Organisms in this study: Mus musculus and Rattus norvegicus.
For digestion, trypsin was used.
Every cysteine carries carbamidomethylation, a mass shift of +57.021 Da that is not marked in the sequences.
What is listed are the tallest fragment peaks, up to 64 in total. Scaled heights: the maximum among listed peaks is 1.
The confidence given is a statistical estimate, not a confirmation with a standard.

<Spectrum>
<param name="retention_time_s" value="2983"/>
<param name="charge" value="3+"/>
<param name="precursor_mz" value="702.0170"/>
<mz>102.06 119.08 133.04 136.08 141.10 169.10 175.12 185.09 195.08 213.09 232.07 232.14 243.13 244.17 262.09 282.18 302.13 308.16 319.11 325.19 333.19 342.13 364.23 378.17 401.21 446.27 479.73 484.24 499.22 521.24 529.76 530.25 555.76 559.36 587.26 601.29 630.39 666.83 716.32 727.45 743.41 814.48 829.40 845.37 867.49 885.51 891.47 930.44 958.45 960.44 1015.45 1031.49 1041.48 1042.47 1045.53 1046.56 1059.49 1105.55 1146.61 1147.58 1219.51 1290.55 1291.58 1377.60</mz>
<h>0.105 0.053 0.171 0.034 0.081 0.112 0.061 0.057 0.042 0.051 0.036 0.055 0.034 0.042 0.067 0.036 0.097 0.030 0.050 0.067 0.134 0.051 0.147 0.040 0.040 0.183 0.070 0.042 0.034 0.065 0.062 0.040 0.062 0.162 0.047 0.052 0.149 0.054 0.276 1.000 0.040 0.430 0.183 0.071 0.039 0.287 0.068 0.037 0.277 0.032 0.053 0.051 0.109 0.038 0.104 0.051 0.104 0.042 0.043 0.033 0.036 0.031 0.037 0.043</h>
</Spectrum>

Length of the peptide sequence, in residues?
Residues: 19.

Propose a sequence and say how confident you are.
LSREDDLETCASPALLTGR (99%)

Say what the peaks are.
102.06 -> Imm-E; 133.04 -> Imm-C(cam); 141.10 -> internal-PA-CO; 169.10 -> internal-PA; 175.12 -> y1; 185.09 -> internal-SP; 232.07 -> internal-CA; 232.14 -> y2; 243.13 -> internal-LE; 262.09 -> internal-TC; 282.18 -> internal-PAL; 319.11 -> internal-CAS; 333.19 -> y3; 364.23 -> y7++; 446.27 -> y4; 479.73 -> b8++; 521.24 -> b9-H2O++; 530.25 -> b9++; 559.36 -> y5; 601.29 -> b5; 630.39 -> y6; 716.32 -> b6; 727.45 -> y7; 814.48 -> y8; 829.40 -> b7; 885.51 -> y9; 958.45 -> b8; 1041.48 -> b9-H2O; 1042.47 -> b9-NH3; 1059.49 -> b9; 1290.55 -> b11; 1377.60 -> b12

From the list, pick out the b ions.
b5, b6, b7, b8, b9, b11 and b12.

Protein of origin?
Leucine-rich repeat and fibronectin type-III domain-containing protein 5 (Lrfn5, Q8BXA0, Mus musculus), residues 254 to 272; the same sequence is also encoded elsewhere (other genes: 1).